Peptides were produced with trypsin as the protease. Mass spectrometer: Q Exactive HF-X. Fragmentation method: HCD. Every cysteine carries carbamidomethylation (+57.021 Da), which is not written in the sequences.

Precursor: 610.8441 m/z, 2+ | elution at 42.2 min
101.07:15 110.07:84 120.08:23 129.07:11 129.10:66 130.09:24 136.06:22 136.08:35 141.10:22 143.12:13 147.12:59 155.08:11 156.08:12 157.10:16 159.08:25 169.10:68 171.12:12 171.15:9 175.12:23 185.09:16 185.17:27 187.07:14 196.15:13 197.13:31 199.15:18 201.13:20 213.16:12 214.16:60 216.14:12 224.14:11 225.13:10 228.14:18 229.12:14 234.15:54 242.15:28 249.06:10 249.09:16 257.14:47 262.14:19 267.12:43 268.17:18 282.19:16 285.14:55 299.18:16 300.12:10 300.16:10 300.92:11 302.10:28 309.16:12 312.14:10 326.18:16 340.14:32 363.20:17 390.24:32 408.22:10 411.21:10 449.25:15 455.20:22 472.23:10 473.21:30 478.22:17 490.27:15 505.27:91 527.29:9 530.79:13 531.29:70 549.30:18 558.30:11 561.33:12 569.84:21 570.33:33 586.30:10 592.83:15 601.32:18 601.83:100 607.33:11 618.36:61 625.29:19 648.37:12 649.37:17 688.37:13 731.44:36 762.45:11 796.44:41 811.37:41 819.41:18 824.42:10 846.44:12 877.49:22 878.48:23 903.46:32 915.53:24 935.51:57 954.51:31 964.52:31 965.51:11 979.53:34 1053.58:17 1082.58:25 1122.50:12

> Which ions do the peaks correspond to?
601.83: parent-18(2+), 505.27: y5, 129.10: y1-18, 618.36: y6, 214.16: a2, 147.12: y1, 234.15: y2, 731.44: y7, 979.53: y9, 390.24: y4, 473.21: b4-17, 242.15: b2, 915.53: y9-64, 130.09: y1-17, 878.48: y8, 326.18: b3-17, 101.07: a1, 490.27: y9(2+), 216.14: y2-18, 224.14: b2-18, 586.30: b5-17, 472.23: b4-18, 225.13: b2-17

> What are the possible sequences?
QLTM[Oxidation]IIN[Deamidated]GVSK
Assignment confidence: confident

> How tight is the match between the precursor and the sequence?
The computed m/z is 610.8314; the error is therefore +20.8 ppm.